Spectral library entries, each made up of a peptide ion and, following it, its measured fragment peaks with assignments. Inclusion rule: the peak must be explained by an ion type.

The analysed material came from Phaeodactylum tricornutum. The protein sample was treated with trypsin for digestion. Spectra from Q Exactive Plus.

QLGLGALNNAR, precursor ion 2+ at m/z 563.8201
86.097: 100 L/I immonium
715.381: 68 y7
885.487: 61 y9
214.154: 38 a2
554.813: 24 parent-18^2
175.118: 21 y1
587.324: 20 y5
84.045: 17 Q-17 immonium
242.149: 15 b2
143.117: 15 int. LG-28
224.138: 14 b2-18
658.360: 14 y6
101.071: 14 a1
474.240: 13 y4
452.249: 11 b5-17
299.170: 11 b3
225.122: 10 b2-17
281.160: 8 b3-18
828.465: 8 y8
129.065: 7 int. GA
246.156: 7 y2
171.112: 6 int. LG
395.227: 6 b4-17
998.569: 4 y10
87.055: 4 N immonium
698.355: 4 y7-17
158.092: 4 y1-17
457.212: 4 y4-17
282.145: 4 b3-17
394.243: 4 b4-18
228.133: 4 int. LN
Assignment confidence: 0.99

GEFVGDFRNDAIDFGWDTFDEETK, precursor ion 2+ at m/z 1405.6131
1436.644: 100 b13
1137.499: 75 b10
1103.490: 74 y18^2
869.388: 63 y7
1374.585: 54 y11
1321.615: 51 b12
1941.838: 48 b17
1489.604: 45 y12
248.159: 42 y2
984.418: 39 y8
621.273: 38 y5
1227.522: 35 y10
301.114: 22 int. NDA
1673.739: 21 y14
768.341: 17 y6
2304.971: 16 b20
414.197: 16 int. NDAI
1640.736: 16 b15
1397.092: 15 parent-17^2
488.230: 15 y4-18
359.191: 14 y3-18
1208.542: 12 b11
377.202: 11 y3
334.137: 11 b3
943.385: 11 y16-17^2
Assignment confidence: 0.99

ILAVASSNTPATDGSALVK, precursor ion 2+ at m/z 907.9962
298.211: 100 b3
227.175: 84 b2
958.519: 83 y10
199.180: 42 a2
574.355: 37 y6
1347.670: 35 y14
1418.709: 33 y15
355.233: 30 int. LAVA
284.196: 22 int. LAV
369.285: 19 a4
1260.638: 19 y13
171.112: 19 int. AV
1059.565: 18 y11
397.281: 18 b4
129.102: 15 y1-18
143.117: 15 int. AV-28
1173.603: 13 y12
242.149: 13 int. AVA
147.112: 12 y1
790.426: 11 y8
1401.703: 10 y15-18 13C
385.169: 10 int. PATD
185.128: 9 int. LA
246.180: 9 y2
430.300: 9 y4
329.178: 8 int. AVAS
130.086: 8 y1-17
1156.586: 8 y12-17
689.380: 8 y7
1400.701: 7 y15-18
1589.818: 7 y17 13C
1330.655: 6 y14-17
468.318: 6 b5
1588.811: 5 y17
1329.659: 5 y14-18
270.143: 5 int. TPA
440.322: 5 a5
940.505: 5 y10-18
1243.621: 5 y13-17
857.466: 5 b9
159.076: 4 int. AS
157.133: 4 int. LA-28
216.097: 3 int. NT
Assignment confidence: 0.99

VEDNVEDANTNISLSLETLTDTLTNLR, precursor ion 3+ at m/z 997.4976
933.498: 100 y8
1147.639: 65 y10
717.421: 49 y6
832.451: 49 y7
1046.577: 38 y9
1276.680: 31 y11
458.187: 27 b4
557.252: 17 b5
229.118: 16 b2
616.383: 16 y5
228.134: 15 int. NI
916.458: 14 y8-17
1676.893: 14 y15
216.098: 14 int. NT
288.202: 12 y2
402.248: 12 y3
1314.586: 12 b12
215.139: 11 int. TL
Assignment confidence: 0.99

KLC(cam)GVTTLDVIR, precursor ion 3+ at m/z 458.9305
502.297: 100 y4
175.119: 47 y1
387.270: 45 y3
615.381: 36 y5
288.202: 31 y2
558.305: 19 b5
317.127: 18 int. C(cam)GV
716.430: 17 y6
271.175: 15 y2-17
641.342: 13 b6-18
760.399: 11 b7
530.312: 9 a5
742.389: 8 b7-18
402.215: 7 b3
158.092: 7 y1-17
659.351: 6 b6
817.476: 6 y7
331.142: 5 int. LC(cam)G
485.267: 5 y4-17
Assignment confidence: 0.99

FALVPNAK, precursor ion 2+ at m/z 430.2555
120.080: 100 F immonium
191.117: 37 a2
86.097: 34 L/I immonium
219.112: 23 b2
283.138: 11 int. PNA
212.102: 9 int. PN
72.081: 9 V immonium
528.311: 8 b5
332.193: 7 b3
218.149: 7 y2
185.164: 7 int. LV-28
129.102: 6 y1-18
70.066: 6 P immonium
641.393: 5 y6
412.216: 5 y4-17
147.112: 5 y1
84.081: 4 K-17 immonium
185.128: 4 int. AL
712.431: 3 y7
157.133: 3 int. AL-28
315.165: 3 y3-17
411.234: 3 y4-18
200.139: 2 y2-18
130.086: 2 y1-17
213.158: 2 int. LV
197.127: 1 int. VP
201.123: 1 y2-17
87.055: 1 N immonium
382.208: 1 int. VPNA
184.107: 1 int. PN-28
510.302: 1 b5-18
Assignment confidence: 0.99